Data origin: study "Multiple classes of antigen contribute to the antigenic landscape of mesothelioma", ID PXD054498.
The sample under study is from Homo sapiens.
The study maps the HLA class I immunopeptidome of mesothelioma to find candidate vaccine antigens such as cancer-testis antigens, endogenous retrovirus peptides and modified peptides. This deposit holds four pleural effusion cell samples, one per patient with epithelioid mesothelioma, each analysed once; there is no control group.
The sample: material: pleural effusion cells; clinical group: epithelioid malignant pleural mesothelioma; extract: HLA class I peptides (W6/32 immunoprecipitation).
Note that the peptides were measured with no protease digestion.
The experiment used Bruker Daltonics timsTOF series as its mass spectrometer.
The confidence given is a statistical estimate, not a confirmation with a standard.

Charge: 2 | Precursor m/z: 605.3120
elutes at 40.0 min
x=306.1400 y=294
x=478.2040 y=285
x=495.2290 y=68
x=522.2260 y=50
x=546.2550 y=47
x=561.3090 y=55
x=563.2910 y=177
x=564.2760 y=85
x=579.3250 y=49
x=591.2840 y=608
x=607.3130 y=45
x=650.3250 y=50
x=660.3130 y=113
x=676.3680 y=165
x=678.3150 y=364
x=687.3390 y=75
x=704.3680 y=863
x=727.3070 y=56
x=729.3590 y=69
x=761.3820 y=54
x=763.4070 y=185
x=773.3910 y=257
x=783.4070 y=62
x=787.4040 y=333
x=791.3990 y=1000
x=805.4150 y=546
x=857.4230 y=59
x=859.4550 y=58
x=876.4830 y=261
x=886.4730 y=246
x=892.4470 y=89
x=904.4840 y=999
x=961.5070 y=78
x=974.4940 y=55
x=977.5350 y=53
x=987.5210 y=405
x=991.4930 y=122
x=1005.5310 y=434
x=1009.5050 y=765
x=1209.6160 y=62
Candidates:
  SLPEHNLITW	99%
Mods: none | Theoretical neutral mass: 1208.6190 Da | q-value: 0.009 | Taxon: Homo sapiens | Observed mass: 1208.609 Da | Order not fixed by the main ion series: S1-L2, P3-E4
Peak assignments:
x=306.1400 y=294 "y2"
x=478.2040 y=285 "PEHN internal"
x=495.2290 y=68 "n/a"
x=522.2260 y=50 "n/a"
x=546.2550 y=47 "n/a"
x=561.3090 y=55 "n/a"
x=563.2910 y=177 "n/a"
x=564.2760 y=85 "b5"
x=579.3250 y=49 "n/a"
x=591.2840 y=608 "PEHNL internal"
x=607.3130 y=45 "n/a"
x=650.3250 y=50 "a6"
x=660.3130 y=113 "b6-H2O"
x=676.3680 y=165 "n/a"
x=678.3150 y=364 "b6"
x=687.3390 y=75 "n/a"
x=704.3680 y=863 "PEHNLI internal"
x=727.3070 y=56 "n/a"
x=729.3590 y=69 "n/a"
x=761.3820 y=54 "n/a"
x=763.4070 y=185 "a7"
x=773.3910 y=257 "b7-H2O"
x=783.4070 y=62 "y6"
x=787.4040 y=333 "n/a"
x=791.3990 y=1000 "b7"
x=805.4150 y=546 "n/a"
x=857.4230 y=59 "n/a"
x=859.4550 y=58 "n/a"
x=876.4830 y=261 "a8"
x=886.4730 y=246 "b8-H2O"
x=892.4470 y=89 "n/a"
x=904.4840 y=999 "b8"
x=961.5070 y=78 "n/a"
x=974.4940 y=55 "n/a"
x=977.5350 y=53 "a9"
x=987.5210 y=405 "b9-H2O"
x=991.4930 y=122 "y8-H2O"
x=1005.5310 y=434 "b9"
x=1009.5050 y=765 "y8"
x=1209.6160 y=62 "precursor"